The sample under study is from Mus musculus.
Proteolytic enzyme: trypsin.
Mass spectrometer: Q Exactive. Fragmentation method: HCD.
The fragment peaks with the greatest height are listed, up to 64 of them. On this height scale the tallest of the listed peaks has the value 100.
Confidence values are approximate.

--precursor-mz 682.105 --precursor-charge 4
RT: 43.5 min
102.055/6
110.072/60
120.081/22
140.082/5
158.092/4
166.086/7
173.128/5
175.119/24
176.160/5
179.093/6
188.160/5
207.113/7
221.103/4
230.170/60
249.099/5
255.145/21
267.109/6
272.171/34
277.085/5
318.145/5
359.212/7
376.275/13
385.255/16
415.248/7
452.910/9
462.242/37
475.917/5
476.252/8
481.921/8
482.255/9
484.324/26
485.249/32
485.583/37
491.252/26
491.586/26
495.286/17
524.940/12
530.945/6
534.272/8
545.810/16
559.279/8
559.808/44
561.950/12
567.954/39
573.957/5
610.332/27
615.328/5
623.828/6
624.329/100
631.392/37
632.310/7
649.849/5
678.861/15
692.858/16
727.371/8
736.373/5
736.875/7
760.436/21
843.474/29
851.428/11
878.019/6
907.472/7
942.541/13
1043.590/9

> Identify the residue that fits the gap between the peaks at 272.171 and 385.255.
Here the gap is 113.084, a match for leucine or isoleucine (L/I) with its residue mass of 113.084.

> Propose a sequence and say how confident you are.
(tmt)-ESGEK(tmt)EEHSFTVM(ox)EFVLPR (prob. 99%)

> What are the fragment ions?
| m/z | ion |
|---|---|
| 175.119 | y1+ +R |
| 272.171 | y2+ +P |
| 385.255 | y3+ +L |
| 484.324 | y4+ +V |
| 631.392 | y5+ +F |
| 760.436 | y6+ +E |
| 907.472 | y7+ +M(ox) |
| 359.212 | b1+ +(tmt)-E |
| 632.310 | b4+ +SGE |
| 495.286 | b5++ +K(tmt) |
| 559.808 | b6++ +E |
| 624.329 | b7++ +E |
| 692.858 | b8++ +H |
| 462.242 | b8+++ |
| 736.373 | b9++ +S |
| 491.252 | b9+++ |
| 573.957 | b11+++ +FT |
| 158.092 | y1-NH3+ |
| 255.145 | y2-NH3+ |
| 843.474 | y7-CH4SO+ |
| 942.541 | y8-CH4SO+ |
| 1043.590 | y9-CH4SO+ |
| 615.328 | b7-H2O++ |
| 727.371 | b9-H2O++ |
| 851.428 | b11-H2O++ |
| 249.099 | internal EH-H2O |
| 267.109 | internal EH |
| 277.085 | internal M(ox)E |
| 102.055 | immonium E |
| 110.072 | immonium H |
| 120.081 | immonium F |
| 230.170 | whole tag |
| 491.586 | b9+++ M+1 |
| 736.875 | b9++ M+1 |

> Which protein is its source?
Murinoglobulin-1 (Mug1, P28665), residues 210 to 228.

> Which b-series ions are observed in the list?
b1, b4, b5, b6, b7, b8, b9 and b11.